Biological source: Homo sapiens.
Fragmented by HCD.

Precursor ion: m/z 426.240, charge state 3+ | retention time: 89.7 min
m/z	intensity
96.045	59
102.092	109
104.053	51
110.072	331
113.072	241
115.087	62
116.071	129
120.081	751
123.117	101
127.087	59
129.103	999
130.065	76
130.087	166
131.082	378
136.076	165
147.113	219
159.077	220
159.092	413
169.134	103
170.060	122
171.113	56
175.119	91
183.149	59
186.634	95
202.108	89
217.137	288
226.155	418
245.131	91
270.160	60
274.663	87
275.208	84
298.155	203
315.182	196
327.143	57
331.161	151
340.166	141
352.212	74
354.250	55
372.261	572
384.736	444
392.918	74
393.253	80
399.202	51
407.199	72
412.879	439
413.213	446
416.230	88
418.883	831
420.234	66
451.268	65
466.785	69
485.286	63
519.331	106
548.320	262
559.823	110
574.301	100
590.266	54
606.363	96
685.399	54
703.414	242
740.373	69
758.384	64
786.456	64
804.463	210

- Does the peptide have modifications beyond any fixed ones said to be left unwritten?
  No.

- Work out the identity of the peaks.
  120.081: immonium F, 129.103: y1-H2O, 130.087: y1-NH3, 131.082: a2, 147.113: y1, 159.077: b2, 159.092: immonium W, 186.634: y3²⁺, 275.208: y2, 327.143: b3-H2O, 352.212: y6²⁺, 354.250: y3-H2O, 372.261: y3, 416.230: int. TWK, 420.234: p-H2O³⁺, 466.785: y8²⁺, 519.331: y4, 559.823: y9²⁺, 574.301: b5, 606.363: y5, 685.399: y6-H2O, 703.414: y6, 740.373: b7-H2O, 758.384: b7, 786.456: y7-H2O, 804.463: y7

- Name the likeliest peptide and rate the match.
  GTWKTPSFPKK (almost certain)